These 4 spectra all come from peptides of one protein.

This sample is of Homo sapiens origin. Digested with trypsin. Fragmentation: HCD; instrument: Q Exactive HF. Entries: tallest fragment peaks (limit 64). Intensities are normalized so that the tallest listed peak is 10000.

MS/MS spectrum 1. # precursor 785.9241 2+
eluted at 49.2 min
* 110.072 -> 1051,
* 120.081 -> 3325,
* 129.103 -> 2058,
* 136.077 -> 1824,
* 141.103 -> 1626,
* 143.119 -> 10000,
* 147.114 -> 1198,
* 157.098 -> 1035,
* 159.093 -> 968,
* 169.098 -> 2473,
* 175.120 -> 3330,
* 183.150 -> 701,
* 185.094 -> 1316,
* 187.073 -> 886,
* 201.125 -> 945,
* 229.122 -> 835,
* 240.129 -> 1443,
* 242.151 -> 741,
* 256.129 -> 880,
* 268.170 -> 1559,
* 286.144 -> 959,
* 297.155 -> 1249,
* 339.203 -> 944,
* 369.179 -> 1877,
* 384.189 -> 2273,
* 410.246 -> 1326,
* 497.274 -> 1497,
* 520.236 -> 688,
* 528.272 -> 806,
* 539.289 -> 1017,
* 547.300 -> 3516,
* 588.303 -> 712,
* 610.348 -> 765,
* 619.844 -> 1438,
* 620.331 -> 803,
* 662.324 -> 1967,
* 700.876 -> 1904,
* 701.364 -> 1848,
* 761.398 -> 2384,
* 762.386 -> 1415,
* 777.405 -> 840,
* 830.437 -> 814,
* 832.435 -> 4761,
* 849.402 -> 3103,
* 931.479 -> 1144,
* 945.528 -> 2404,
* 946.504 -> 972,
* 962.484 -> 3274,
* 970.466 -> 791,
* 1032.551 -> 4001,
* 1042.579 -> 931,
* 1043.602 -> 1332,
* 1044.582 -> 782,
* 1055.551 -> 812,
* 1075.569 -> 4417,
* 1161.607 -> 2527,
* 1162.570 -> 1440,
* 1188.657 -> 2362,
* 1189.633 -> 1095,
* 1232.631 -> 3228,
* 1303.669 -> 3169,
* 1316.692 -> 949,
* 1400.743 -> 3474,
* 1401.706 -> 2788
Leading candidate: [Carbamidomethyl]-LPAAESLAVDWVSR
Confidence in the match: 85%
Lower-ranked matches: none of these 15%
Peak assignments: 141.10 internal PA-28; 143.12 a1; 159.09 immonium W; 169.10 internal PA; 175.12 y1; 201.13 internal SL; 268.17 b2; 286.14 internal AVD; 339.20 b3; 369.18 internal PAAE; 410.25 b4; 539.29 b5; 547.30 y4; 662.32 y5; 700.88 y13(2+); 761.40 y6; 777.41 precursor-17(2+); 832.44 y7; 945.53 y8; 1032.55 y9; 1161.61 y10; 1232.63 y11; 1303.67 y12; 1400.74 y13

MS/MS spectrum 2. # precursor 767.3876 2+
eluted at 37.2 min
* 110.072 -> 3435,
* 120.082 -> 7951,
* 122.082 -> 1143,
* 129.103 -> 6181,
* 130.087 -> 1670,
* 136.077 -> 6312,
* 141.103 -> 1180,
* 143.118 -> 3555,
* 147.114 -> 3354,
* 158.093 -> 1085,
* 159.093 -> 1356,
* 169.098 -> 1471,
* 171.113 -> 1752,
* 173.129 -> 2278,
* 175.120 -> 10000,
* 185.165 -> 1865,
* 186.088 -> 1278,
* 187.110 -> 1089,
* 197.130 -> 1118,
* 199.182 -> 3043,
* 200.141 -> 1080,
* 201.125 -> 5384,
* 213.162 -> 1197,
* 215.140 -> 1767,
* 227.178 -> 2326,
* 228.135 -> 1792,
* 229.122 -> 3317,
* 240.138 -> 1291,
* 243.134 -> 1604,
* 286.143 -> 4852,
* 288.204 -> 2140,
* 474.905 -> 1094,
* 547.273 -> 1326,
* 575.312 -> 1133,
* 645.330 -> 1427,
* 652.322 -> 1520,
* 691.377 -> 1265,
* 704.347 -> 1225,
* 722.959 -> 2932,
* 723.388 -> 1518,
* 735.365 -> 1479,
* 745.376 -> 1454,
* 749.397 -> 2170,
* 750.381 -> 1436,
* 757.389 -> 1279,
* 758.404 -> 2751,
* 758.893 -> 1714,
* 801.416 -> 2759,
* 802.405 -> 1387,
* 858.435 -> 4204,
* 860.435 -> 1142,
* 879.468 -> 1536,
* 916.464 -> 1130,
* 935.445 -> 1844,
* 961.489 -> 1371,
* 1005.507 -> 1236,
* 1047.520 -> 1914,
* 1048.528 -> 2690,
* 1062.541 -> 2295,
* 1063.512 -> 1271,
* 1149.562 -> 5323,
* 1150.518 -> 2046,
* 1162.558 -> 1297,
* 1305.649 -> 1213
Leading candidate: DIGVSGFGPETAIDR
Confidence in the match: 99%
Lower-ranked matches: none in contention
Peak assignments: 120.08 immonium F; 158.09 y1-17; 175.12 y1; 201.13 a2; 229.12 b2; 286.14 b3; 575.31 y5; 801.42 y7; 858.44 y8; 1005.51 y9; 1062.54 y10; 1149.56 y11; 1305.65 y13

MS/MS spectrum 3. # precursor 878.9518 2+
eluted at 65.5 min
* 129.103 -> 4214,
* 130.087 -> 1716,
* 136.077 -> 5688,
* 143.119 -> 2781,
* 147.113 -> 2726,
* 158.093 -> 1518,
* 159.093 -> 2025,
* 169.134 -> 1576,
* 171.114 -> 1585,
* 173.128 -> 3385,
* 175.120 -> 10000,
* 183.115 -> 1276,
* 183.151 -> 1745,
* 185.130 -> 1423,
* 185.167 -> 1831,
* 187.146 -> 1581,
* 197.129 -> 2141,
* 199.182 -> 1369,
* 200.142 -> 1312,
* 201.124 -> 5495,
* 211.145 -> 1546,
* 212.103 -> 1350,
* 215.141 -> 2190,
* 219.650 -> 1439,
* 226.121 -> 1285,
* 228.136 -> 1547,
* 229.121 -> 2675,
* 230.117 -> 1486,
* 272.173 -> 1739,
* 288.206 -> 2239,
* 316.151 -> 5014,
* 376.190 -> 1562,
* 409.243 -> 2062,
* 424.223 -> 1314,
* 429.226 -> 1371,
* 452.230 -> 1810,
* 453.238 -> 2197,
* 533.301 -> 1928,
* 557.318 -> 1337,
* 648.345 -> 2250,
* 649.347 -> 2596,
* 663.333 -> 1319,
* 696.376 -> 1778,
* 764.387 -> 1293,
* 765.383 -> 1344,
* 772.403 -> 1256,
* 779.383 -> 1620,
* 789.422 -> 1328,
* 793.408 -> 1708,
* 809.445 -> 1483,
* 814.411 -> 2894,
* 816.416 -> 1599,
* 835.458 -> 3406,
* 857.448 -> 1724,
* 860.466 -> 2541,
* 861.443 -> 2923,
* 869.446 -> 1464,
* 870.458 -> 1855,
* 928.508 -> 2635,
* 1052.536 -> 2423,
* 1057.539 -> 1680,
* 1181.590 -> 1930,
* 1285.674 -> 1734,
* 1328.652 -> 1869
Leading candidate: SLDIFEDQLYWISK
Confidence in the match: 99%
Lower-ranked matches: none in contention
Peak assignments: 129.10 y1-18; 130.09 y1-17; 136.08 immonium Y; 147.11 y1; 159.09 immonium W; 173.13 a2; 183.12 b2-18; 201.12 b2; 316.15 b3; 376.19 internal DIF; 533.30 y4; 696.38 y5; 809.45 y6; 1052.54 y8; 1181.59 y9; 1328.65 y10

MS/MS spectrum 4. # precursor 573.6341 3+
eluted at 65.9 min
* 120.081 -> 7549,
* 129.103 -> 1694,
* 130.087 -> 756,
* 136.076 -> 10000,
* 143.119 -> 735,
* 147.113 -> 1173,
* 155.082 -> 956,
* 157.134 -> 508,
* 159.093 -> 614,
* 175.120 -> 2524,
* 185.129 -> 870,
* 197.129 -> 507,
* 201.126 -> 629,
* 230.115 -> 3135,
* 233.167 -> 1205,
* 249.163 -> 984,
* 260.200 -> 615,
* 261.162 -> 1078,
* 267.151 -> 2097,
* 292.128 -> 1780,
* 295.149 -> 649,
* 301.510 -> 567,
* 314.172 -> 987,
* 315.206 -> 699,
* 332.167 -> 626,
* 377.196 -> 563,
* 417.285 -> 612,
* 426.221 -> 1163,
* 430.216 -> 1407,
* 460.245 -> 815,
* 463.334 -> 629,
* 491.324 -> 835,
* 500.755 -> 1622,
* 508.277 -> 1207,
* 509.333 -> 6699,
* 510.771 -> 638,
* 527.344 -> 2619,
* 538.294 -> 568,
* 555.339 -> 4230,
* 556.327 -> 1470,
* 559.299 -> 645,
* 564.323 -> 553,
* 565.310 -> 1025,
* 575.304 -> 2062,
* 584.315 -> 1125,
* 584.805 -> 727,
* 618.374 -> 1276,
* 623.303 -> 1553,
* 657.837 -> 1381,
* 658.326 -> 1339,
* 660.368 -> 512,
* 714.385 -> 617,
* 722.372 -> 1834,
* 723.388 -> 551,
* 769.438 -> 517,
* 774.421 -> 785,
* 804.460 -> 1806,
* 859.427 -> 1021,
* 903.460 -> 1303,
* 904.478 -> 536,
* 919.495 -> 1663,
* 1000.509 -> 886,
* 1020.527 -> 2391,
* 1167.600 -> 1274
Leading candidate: AGYLFFTDWFRPAK
Confidence in the match: 99%
Lower-ranked matches: none in contention
Peak assignments: 120.08 immonium F; 129.10 y1-18; 130.09 y1-17; 136.08 immonium Y; 147.11 y1; 159.09 immonium W; 201.13 y2-17; 292.13 b3; 315.21 y3; 460.25 y7(2+); 510.77 y8(2+); 575.30 y9-18(2+); 618.37 y5; 657.84 y10(2+); 714.39 y11(2+); 804.46 y6; 919.50 y7; 1020.53 y8; 1167.60 y9

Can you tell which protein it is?
Low-density lipoprotein receptor-related protein 2 (LRP2, P98164).